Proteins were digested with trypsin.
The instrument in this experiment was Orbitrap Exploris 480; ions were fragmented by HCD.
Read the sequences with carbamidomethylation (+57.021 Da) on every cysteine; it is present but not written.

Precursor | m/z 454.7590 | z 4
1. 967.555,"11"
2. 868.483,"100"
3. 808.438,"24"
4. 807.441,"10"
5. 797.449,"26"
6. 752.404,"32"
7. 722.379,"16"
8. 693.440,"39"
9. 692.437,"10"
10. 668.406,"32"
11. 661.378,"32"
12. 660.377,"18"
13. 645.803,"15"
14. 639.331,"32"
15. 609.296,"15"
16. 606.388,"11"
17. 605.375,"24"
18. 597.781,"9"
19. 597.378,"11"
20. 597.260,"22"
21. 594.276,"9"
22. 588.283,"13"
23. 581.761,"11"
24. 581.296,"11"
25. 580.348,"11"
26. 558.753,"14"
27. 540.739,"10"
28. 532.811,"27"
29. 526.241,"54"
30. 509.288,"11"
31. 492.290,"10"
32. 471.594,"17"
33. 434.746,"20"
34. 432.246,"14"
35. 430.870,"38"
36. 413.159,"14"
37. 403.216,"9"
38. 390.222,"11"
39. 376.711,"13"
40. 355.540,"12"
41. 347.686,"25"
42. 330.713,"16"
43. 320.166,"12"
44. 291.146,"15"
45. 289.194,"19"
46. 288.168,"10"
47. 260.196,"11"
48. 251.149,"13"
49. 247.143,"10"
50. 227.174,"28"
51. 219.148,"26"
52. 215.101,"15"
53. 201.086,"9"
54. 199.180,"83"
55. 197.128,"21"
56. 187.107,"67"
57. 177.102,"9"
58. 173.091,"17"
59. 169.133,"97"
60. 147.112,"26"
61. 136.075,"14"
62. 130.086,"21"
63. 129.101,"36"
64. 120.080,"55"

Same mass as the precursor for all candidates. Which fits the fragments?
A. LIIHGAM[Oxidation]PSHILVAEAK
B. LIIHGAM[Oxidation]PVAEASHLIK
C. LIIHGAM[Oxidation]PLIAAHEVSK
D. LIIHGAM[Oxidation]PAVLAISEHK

B fits best.

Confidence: confident
Fragment annotation: 129.101 y1-H2O+; 130.086 y1-NH3+; 147.112 y1+; 199.180 a2+; 227.174 b2+; 260.196 y2+; 355.540 y10+++; 376.711 b7++; 390.222 y7-H2O++; 413.159 internal-HGAM[Oxidation]; 434.746 y8++; 532.811 y10++; 580.348 y5-NH3+; 597.378 y5+; 605.375 b6+; 668.406 y6+; 722.379 b14++; 752.404 b7+; 797.449 y7+; 868.483 y8+; 967.555 y9+